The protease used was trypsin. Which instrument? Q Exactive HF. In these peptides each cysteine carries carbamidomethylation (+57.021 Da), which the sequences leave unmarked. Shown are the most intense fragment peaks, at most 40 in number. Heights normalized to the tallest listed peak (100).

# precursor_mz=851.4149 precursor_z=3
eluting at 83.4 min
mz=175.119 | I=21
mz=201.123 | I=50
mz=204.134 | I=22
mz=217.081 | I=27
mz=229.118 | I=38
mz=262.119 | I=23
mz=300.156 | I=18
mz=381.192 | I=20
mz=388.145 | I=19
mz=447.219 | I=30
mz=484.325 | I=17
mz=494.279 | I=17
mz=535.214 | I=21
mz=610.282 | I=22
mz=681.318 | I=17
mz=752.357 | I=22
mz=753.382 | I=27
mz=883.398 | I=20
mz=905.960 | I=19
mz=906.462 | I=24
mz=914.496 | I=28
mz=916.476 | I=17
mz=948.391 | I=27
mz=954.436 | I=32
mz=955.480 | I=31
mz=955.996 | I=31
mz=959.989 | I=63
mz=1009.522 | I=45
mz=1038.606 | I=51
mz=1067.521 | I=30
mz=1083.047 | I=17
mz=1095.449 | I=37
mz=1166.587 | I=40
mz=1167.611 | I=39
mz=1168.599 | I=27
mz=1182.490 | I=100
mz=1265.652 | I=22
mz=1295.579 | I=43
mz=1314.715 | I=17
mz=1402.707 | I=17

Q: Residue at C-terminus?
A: Lysine, K.

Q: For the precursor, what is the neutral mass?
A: By the relation M = (m/z − 1.00728) × 3, M is 2551.223 Da.

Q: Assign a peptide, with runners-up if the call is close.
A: TDGNFVSSALSAHVVLAMAAYGADGK
Probability correct: 0.90

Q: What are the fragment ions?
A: y2 (204.134) | y5 (447.219) | y6 (610.282) | y7 (681.318) | y8 (752.357) | y9 (883.398) | y10 (954.436) | y11 (1067.521) | y12 (1166.587) | y13 (1265.652) | y14 (1402.707) | y19 2+ (916.476) | y20 2+ (959.989) | y21 2+ (1009.522) | y22 2+ (1083.047) | b2 (217.081) | b4 (388.145) | b5 (535.214) | int. LS (201.123)
Another precursor seems to contribute: GFGFLSFEDEDAVDR, 2+, precursor 852.38. Ions: y1 (175.119) | b3 (262.119) | y8 (948.391) | y10 (1182.490) | y11 (1295.579)